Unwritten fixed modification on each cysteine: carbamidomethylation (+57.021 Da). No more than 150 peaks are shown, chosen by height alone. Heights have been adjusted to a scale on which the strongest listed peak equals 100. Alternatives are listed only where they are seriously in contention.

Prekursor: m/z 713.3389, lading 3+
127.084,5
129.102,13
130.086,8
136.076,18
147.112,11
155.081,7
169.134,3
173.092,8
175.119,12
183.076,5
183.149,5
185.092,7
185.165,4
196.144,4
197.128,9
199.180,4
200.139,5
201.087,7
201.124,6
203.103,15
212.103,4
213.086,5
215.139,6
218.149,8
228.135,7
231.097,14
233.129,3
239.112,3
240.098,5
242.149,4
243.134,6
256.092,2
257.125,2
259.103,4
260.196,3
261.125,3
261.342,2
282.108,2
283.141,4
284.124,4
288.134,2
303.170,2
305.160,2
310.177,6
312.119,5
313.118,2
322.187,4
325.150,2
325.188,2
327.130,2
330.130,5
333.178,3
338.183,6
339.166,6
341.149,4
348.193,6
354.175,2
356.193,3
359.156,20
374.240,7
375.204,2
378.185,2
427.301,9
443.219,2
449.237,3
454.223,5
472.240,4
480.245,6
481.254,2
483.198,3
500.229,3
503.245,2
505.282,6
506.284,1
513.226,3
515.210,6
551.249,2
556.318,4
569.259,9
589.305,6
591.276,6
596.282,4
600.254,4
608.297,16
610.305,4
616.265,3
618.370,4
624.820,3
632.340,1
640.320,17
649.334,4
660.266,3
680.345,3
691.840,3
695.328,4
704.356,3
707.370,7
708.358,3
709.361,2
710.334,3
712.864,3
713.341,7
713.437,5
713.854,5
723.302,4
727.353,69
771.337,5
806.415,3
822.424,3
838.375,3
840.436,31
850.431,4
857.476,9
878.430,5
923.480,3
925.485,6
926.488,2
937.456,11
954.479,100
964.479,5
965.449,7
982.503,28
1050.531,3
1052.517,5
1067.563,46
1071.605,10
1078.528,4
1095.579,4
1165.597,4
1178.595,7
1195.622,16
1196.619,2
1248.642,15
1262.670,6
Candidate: GPQLFHM(ox)DPSGTFVQFDAK
Match probability: 0.90
Runners-up: n/a
Mods: oxidation on M7
Formula: C97H140N24O29S
Calculated monoisotopic mass: 2136.9939 Da
Backbone bonds with an ion: 9 of 18
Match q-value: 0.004
Precursor neutral mass: 2136.995 Da
Order not fixed by the main ion series: G1-P2, L4-H6, M7-F13
Peak labels:
m/z 147.112: y1
m/z 218.149: y2
m/z 333.178: y3
m/z 480.245: y4
m/z 608.297: y5
m/z 707.370: y6
m/z 155.081: b2
m/z 283.141: b3
m/z 680.345: b6
m/z 129.102: y1-H2O
m/z 130.086: y1-NH3
m/z 200.139: y2-H2O
m/z 201.124: y2-NH3
m/z 591.276: y5-NH3
m/z 1178.595: y11-H2O
m/z 127.084: a2
m/z 713.341: precursor(3+)

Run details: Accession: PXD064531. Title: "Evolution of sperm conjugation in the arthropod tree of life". Proteins were proteolysed with trypsin. Data were collected on Orbitrap Fusion Lumos.